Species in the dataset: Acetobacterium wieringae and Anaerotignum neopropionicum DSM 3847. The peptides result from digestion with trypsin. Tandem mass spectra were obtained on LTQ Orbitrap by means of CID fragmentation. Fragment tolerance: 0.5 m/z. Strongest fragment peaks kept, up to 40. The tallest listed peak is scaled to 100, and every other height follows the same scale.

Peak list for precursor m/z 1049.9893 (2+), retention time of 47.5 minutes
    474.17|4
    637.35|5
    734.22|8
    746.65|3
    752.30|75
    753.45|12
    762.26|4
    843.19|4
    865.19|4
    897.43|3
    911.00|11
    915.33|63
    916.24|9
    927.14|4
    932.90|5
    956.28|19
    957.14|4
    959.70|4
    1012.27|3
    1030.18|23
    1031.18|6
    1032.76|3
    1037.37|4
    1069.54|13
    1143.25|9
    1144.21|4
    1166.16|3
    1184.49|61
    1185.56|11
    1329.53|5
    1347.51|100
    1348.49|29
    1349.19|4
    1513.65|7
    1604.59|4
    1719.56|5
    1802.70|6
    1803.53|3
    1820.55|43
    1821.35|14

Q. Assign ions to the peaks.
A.
- 752.30: y6
- 915.33: y7
- 1030.18: y8
- 1143.25: y9
- 1513.65: y12
- 843.19: b7
- 956.28: b8
- 1069.54: b9
- 1184.49: b10
- 1347.51: b11
- 1604.59: b13
- 1719.56: b14
- 1820.55: b15
- 911.00: b15^2
- 734.22: y6-18
- 1012.27: y8-18
- 1329.53: b11-18
- 1802.70: b15-18
- 753.45: y6 iso1
- 916.24: y7 iso1
- 957.14: b8 iso1
- 1031.18: y8 iso1
- 1144.21: y9 iso1
- 1185.56: b10 iso1
- 1348.49: b11 iso1

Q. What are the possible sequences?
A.
1. LDDEIKELLDYPC[Carbamidomethyl]DTPY 99%

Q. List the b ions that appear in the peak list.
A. b7, b8, b9, b10, b11, b13, b14 and b15.

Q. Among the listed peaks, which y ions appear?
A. y6, y7, y8, y9 and y12.

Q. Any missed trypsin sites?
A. Yes: after K6 (1 in all).

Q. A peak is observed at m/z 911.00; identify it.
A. Identity of m/z 911.00: b15^2 - the first 15 residues (LDDEIKELLDYPCDT), charge 2+.